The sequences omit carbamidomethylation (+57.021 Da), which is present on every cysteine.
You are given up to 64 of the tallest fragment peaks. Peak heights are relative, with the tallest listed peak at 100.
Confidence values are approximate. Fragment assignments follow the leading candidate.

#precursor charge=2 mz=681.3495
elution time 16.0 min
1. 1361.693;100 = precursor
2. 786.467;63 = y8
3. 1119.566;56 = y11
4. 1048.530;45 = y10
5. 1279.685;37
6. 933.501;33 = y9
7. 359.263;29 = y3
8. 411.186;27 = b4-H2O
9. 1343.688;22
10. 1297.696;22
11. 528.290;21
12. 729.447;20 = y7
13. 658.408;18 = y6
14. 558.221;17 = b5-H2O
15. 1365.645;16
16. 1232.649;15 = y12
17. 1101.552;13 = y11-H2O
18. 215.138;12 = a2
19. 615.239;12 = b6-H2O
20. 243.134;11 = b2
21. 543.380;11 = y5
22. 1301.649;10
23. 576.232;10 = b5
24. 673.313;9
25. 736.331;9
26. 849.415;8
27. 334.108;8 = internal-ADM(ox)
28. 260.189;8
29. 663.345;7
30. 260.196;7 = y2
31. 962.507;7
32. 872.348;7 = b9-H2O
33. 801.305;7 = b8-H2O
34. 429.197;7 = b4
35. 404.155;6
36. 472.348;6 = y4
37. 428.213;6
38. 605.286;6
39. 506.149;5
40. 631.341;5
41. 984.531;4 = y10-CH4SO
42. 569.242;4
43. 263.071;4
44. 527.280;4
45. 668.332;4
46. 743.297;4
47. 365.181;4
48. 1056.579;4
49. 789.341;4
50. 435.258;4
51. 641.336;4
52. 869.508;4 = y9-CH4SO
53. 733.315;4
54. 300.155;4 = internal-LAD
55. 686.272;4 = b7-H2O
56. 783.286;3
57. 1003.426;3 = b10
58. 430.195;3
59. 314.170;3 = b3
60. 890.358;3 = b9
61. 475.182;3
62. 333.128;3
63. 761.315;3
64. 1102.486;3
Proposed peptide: ELADM(ox)GADAIVIK
ID confidence: 0.99
Modifications: oxidation on M5 | Theoretical neutral mass: 1360.6908 Da | Error: -4.7 ppm | Explained intensity: 67% | Bonds covered: 11 of 12 | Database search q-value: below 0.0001 | Precursor neutral mass: 1360.684 Da

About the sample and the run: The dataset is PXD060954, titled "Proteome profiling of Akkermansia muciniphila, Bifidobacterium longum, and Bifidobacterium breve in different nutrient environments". The sample was prepared from Akkermansia muciniphila ATCC BAA-835. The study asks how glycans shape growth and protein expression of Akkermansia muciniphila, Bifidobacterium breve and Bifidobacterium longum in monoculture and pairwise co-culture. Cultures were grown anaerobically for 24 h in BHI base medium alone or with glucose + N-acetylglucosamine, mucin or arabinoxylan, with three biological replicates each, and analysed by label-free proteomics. Conditions of this sample: strain: ATCC BAA-835; treatment: monoculture; medium: BHI base medium; material: cell pellet; time: 24 h. Proteins were proteolysed with trypsin. Instrument = timsTOF Pro.